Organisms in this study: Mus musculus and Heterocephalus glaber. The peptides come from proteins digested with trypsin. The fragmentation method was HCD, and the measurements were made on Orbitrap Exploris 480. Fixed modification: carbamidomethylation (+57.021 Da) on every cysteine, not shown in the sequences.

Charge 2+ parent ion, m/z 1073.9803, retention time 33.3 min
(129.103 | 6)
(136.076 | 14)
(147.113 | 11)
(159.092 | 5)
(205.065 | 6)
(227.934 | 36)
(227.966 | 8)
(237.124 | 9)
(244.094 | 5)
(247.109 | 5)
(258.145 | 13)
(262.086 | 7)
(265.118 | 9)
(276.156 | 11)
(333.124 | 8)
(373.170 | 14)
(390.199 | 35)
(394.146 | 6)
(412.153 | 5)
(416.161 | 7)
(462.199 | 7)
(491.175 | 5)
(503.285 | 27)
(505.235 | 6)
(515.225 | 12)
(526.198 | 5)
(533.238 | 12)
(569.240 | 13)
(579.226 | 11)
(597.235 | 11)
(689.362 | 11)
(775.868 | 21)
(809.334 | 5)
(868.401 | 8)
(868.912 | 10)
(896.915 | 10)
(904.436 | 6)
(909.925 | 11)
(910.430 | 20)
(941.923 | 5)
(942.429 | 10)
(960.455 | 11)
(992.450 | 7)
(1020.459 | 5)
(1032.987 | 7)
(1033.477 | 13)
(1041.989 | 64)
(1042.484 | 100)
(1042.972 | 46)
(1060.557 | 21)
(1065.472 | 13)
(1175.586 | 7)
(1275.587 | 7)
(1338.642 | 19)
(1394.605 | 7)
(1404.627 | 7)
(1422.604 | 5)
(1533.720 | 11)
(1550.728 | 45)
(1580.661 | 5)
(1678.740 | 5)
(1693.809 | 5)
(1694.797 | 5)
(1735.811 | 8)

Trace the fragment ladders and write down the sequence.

For the precursor at m/z 1073.9803 in charge state 2+, the neutral mass is 2145.946 Da.

In the y series, reading runs from the C-terminus and begins at water plus a proton (19.018):
y1 147.113: +128.095 = K
y2 276.156: +129.043 = E
y3 390.199: +114.043 = N
y4 503.285: +113.086 = L/I
y5 689.362: +186.077 = W
y? 1060.557: +371.195 = a gap (residues unknown)
y? 1175.586: +115.029 = D
y? 1338.642: +163.056 = Y
y? 1550.728: +212.086 = tentatively D + P, order unknown
y? 1735.811: +185.083 = tentatively A + N, or G + Q, order unknown
Subtract the last y ion from the whole peptide (MH+): 411.14 = a gap (residues unknown)

b ladder, starting at 1.007 for a proton, read from the N-terminus:
b2 265.118: +264.111 = tentatively T + Y, order unknown
b3 412.153: +147.035 = M(+15.99)
b? 526.198: +114.045 = possibly N, or G + G
b? 597.235: +71.037 = A

From these steps alone: {264.111}M(ox){114.045}A{212.086}YD{371.195}WLNEK. L stands for leucine or isoleucine, which have the same mass.

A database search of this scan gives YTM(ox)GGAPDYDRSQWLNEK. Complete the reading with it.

- YT: calculated 264.111, observed 264.111
- GG: calculated 114.043, observed 114.045
- PD: calculated 212.080, observed 212.086
- RSQ: calculated 371.192, observed 371.195
Its calculated mass is 2145.943 Da, and the precursor gives 2145.946.

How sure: confident, 99%
Peak labels: 129.103 = y1-H2O; 136.076 = imm Y; 147.113 = y1; 159.092 = imm W; 205.065 = M(ox)G internal; 237.124 = a2; 244.094 = NE internal; 247.109 = b2-H2O; 258.145 = y2-H2O; 262.086 = M(ox)GG internal; 265.118 = b2; 276.156 = y2; 333.124 = M(ox)GGA internal; 373.170 = y3-NH3; 390.199 = y3; 394.146 = b3-H2O; 412.153 = b3; 462.199 = b5-CH4SO; 491.175 = PDYD internal; 503.285 = y4; 526.198 = b5; 533.238 = b6-CH4SO; 569.240 = a6; 579.226 = b6-H2O; 597.235 = b6; 689.362 = y5; 775.868 = y12^2; 868.401 = y15^2; 909.925 = y16-CH4SO^2; 910.430 = y16-CH4SO^2 iso1; 941.923 = y16^2; 942.429 = y16^2 iso1; 960.455 = y17-CH4SO^2; 992.450 = y17^2; 1060.557 = y8; 1065.472 = p-NH3^2; 1175.586 = y9; 1338.642 = y10; 1394.605 = b13-CH4SO; 1533.720 = y12-NH3; 1550.728 = y12; 1735.811 = y15